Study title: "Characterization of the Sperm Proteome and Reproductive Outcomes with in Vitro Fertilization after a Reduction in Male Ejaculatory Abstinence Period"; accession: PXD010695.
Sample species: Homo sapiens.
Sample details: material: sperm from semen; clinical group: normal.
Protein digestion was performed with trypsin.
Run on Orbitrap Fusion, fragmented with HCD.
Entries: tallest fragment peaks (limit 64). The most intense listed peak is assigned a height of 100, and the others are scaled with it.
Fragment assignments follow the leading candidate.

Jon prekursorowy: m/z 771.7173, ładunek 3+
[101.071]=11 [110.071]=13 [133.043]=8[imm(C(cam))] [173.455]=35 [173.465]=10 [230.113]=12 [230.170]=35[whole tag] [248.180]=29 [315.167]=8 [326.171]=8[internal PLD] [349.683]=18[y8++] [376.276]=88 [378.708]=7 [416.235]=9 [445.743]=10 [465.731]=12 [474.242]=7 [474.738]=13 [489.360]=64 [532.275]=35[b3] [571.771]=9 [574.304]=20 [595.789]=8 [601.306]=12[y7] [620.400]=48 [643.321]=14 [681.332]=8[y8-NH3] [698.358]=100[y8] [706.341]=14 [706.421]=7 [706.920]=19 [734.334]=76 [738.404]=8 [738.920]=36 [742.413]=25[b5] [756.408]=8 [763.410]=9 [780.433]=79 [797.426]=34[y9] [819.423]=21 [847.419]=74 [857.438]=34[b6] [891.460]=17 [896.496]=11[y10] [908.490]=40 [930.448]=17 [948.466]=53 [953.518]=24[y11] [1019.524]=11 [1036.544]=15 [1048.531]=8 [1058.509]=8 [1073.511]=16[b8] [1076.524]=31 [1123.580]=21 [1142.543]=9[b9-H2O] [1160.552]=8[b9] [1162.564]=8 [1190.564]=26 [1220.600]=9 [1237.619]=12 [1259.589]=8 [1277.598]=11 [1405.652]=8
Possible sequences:
  [TMT6plex]-AAC[Carbamidomethyl]PLDSESAEGVVPPASGGGR, 90%
Modified residues: a TMT 6/10/11-plex tag on the N-terminus and carbamidomethylation on C3 | Calculated monoisotopic mass: 2312.1270 Da | Mass error: +1.3 ppm | Explained intensity: 26% | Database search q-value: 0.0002 | Taxon: Homo sapiens | Observed mass: 2312.130 Da
Likely also present: [TMT6plex]-GEGTC[Carbamidomethyl]ITQNSQQC[Carbamidomethyl]MLK[TMT6plex] (3+), giving 376.276 y1; 416.235 b2; 489.360 y2; 574.304 b4; 620.400 y3; 734.334 b5; 780.433 y4; 847.419 b6; 908.490 y5; 948.466 b7; 1036.544 y6; 1076.524 b8; 1123.580 y7; 1190.564 b9; 1237.619 y8; 1277.598 b10; 1405.652 b11